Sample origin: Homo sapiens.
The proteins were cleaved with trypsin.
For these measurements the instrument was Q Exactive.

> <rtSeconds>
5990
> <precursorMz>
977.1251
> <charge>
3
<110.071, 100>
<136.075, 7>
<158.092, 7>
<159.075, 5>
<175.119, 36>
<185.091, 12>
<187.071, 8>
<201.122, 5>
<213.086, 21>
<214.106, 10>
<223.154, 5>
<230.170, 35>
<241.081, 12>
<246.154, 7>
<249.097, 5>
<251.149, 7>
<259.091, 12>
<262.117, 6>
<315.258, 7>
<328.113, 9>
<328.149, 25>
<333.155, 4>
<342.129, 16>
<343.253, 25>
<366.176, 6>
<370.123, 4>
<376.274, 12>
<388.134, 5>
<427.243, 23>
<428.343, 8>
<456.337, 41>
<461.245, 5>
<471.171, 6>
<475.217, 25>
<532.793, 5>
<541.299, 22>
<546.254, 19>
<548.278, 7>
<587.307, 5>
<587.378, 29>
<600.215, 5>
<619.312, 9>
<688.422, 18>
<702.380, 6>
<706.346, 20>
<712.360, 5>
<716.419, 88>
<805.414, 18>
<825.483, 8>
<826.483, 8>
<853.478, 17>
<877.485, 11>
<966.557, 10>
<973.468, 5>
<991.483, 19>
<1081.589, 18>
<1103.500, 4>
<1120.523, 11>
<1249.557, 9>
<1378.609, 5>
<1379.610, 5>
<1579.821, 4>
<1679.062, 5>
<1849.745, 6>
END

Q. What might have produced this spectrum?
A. [TMT6plex]-LLMEHLDPDEEEEEGEVSASTNAR
Confidence: 0.99

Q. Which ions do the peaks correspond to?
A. 110.071 imm(H), 158.092 y1-NH3, 159.075 SA internal, 175.119 y1, 185.091 DP-CO internal, 187.071 EG internal, 213.086 DP internal, 223.154 HL-CO internal, 230.170 cleaved tag, 241.081 EE-H2O internal, 246.154 y2, 251.149 HL internal, 259.091 EE internal, 315.258 a1, 328.113 DPD internal, 342.129 PDE internal, 343.253 b1, 366.176 HLD internal, 370.123 EEE-H2O internal, 388.134 EEE internal, 427.243 b5 2+, 428.343 a2, 456.337 b2, 461.245 y4, 471.171 PDEE internal, 541.299 b7 2+, 548.278 y5, 587.378 b3, 600.215 PDEEE internal, 619.312 y6, 688.422 a4, 706.346 y7, 716.419 b4, 805.414 y8, 825.483 a5, 826.483 a5 M+1, 853.478 b5, 966.557 b6, 973.468 y10-H2O, 991.483 y10, 1081.589 b7, 1103.500 y11-NH3, 1120.523 y11, 1249.557 y12, 1378.609 y13, 1379.610 y13 M+1

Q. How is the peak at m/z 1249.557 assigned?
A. m/z 1249.557 is y12: the last 12 residues (EEGEVSASTNAR), charge 1+.

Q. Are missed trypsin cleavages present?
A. No.